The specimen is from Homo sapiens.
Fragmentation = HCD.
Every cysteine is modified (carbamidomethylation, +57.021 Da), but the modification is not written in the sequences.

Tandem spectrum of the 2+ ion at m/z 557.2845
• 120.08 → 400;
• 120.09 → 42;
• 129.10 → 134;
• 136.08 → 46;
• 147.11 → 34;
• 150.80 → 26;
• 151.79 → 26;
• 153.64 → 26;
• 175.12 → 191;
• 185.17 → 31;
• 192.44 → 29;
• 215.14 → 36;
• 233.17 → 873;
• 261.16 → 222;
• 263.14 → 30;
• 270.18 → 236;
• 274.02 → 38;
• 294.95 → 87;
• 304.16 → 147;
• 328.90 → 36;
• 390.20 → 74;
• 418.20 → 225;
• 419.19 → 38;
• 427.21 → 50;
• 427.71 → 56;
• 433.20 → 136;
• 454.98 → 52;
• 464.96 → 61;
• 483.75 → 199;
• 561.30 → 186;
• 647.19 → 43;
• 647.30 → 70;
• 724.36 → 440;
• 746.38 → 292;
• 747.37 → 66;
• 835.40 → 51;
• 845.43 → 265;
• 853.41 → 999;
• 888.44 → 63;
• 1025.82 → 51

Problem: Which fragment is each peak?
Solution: y1 175.12, y2 304.16, y3 433.20, y4 561.30, y5 724.36, y6 853.41, y6²⁺ 427.21, y7²⁺ 483.75, b2 261.16, b3 390.20, y6-H2O 835.40, y6-H2O²⁺ 418.20, a2 233.17, immonium F 120.08, immonium Y 136.08

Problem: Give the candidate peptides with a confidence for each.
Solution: FIEYKEER
Conf.: 99%
Competing matches: none in contention

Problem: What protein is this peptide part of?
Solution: U11/U12 small nuclear ribonucleoprotein 35 kDa protein (SNRNP35, Q16560), residues 96 to 103.

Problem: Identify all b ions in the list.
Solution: b2 and b3.

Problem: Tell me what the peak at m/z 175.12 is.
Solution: Identity of m/z 175.12: y1 - the last residue (R), charge 1+.